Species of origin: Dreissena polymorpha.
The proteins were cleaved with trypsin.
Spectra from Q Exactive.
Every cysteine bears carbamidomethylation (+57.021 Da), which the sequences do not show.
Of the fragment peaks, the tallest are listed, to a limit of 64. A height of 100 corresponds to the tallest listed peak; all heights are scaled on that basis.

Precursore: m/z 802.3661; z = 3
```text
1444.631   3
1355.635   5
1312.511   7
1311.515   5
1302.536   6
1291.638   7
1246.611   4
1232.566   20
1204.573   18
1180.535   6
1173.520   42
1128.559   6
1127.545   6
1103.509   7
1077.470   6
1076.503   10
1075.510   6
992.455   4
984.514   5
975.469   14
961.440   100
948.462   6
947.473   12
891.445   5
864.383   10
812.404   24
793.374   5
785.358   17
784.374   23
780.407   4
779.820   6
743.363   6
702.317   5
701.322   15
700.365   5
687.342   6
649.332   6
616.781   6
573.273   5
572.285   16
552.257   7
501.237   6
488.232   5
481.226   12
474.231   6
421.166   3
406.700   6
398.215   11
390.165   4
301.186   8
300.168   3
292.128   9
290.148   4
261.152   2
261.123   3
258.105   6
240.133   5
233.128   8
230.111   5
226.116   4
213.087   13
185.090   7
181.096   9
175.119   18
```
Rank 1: GPSRPPGYYQEPDPYEAYYR [confident]
Mods: none | Molecular formula: C111H149N27O34 | Bonds covered: 12 of 19 | From protein: Uncharacterized protein (DPMN_101644, A0A9D4LI39) | Location: 124-143 | Species: Dreissena polymorpha
Annotation: y1 175.119; y3 501.237; y4 572.285; y5 701.322; y6 864.383; y7 961.440; y7²⁺ 481.226; y9 1173.520; b4 398.215; b7 649.332; b8 812.404; b8²⁺ 406.700; b9 975.469; b9²⁺ 488.232; b10 1103.509; b10²⁺ 552.257; b11 1232.566; b11²⁺ 616.781; b13 1444.631; a9 947.473; a11 1204.573; int(PS) 185.090; int(PD) 213.087; int(QE-CO) 230.111; int(PY-CO) 233.128; int(QE) 258.105; int(PY) 261.123; int(YQ) 292.128; int(PYE) 390.165; int(YQE) 421.166